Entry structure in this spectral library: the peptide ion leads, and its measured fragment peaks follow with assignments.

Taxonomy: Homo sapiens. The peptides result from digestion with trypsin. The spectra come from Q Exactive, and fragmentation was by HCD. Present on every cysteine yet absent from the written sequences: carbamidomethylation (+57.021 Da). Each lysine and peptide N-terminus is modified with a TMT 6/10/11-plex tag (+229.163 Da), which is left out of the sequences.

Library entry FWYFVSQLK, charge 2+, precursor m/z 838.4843
120.081 23 immonium F
136.076 3 immonium Y
153.103 2
159.092 3 immonium W
173.150 3
175.119 3
175.157 2
176.160 3
181.097 3
186.154 2
188.160 4
229.167 3
230.171 100 intact tag
238.083 2
245.095 4
248.181 3
262.152 8
313.247 2
322.156 3 internal WY-CO
331.219 8
349.244 26 a(1)
350.149 2 internal WY
376.276 36 y(1)
377.239 49 b(1)
423.560 2
452.194 3
478.288 8
489.361 19 y(2)
497.220 4 internal WYF
535.324 12 a(2)
563.320 35 b(2)
567.904 2
599.409 2 y(3)-H2O
611.348 2
617.419 11 y(3)
632.362 8
634.360 2
698.389 12 a(3)
699.653 2
704.452 43 y(4)
708.314 4
726.382 45 b(3)
751.433 3
752.438 4
778.080 2
779.430 11
803.520 18 y(5)
810.513 2
845.458 11 a(4)
873.453 28 b(4)
926.497 3
950.591 17 y(6)
972.525 17 b(5)
1014.522 3
1059.551 4 b(6)
1076.578 3
1113.651 9 y(7)
1159.614 4 a(7)
1168.760 3
1187.606 7 b(7)
1254.610 3
1299.731 8 y(8)
1446.797 3
1518.839 17
Match probability: 99%

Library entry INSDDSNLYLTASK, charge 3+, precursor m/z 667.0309
120.081 6
136.076 49 immonium Y
159.113 5
225.160 6
230.170 60 intact tag
248.181 41
249.160 9
256.129 4
265.678 15
301.244 6
315.260 5 a(1)
329.239 11
343.254 12 b(1)
359.029 6
360.192 5
365.239 9
376.276 50 y(1)
430.286 10
433.298 23
457.298 16 b(2)
463.308 63 y(2)
479.226 5
504.257 6
505.318 4
529.355 20
530.350 56
534.346 42 y(3)
536.308 9
544.328 6 b(3)
544.775 14
576.356 4
601.389 5
602.888 4
603.369 4
607.345 17
609.305 3
612.391 7
616.886 14
630.403 23
635.393 54 y(4)
659.357 18 b(4)
688.420 6
720.429 5
724.422 4
724.923 21
730.466 7 y(5)-H2O
748.477 26 y(5)
774.384 38 b(5)
803.958 6
817.954 7
819.443 6
843.405 14 b(6)-H2O
846.467 16
861.417 18 b(6)
882.000 4
911.539 7 y(6)
930.515 5
947.466 14 a(7)
957.444 8 b(7)-H2O
974.459 5
975.458 100 b(7)
975.544 4
1060.543 11 a(8)
1088.542 34 b(8)
Match probability: 99%